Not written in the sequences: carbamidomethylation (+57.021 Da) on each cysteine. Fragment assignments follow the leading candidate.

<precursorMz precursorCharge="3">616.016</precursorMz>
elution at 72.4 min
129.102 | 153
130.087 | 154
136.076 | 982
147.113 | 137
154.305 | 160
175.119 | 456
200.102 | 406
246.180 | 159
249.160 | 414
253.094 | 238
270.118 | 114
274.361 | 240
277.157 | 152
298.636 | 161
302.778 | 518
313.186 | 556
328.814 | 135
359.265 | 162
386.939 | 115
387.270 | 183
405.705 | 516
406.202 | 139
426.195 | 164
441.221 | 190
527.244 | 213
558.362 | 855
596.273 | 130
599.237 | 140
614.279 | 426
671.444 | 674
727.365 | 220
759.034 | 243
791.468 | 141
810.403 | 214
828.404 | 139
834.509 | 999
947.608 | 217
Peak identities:
147.113 y_1
246.180 y_2
359.265 y_3
558.362 y_5
671.444 y_6
834.509 y_7
947.608 y_8
426.195 b_4
527.244 b_5
614.279 b_6
727.365 b_7
828.404 b_8
129.102 y_1-H2O
130.087 y_1-NH3
596.273 b_6-H2O
810.403 b_8-H2O
200.102 internal AQ
249.160 internal LY-CO
277.157 internal LY
313.186 internal IAQ
136.076 Y immonium
Candidate: PAEQTSLTALYIAQLVK (99%)
Formula: C84H140N20O26
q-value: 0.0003
Order not fixed by the main ion series: P1-Q4, A13-Q14

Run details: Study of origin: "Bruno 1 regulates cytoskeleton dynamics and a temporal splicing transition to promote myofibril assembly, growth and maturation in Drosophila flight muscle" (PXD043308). The material is from Drosophila melanogaster. Proteolysis was carried out with trypsin. The fragmentation method was HCD, and the measurements were made on Q Exactive HF.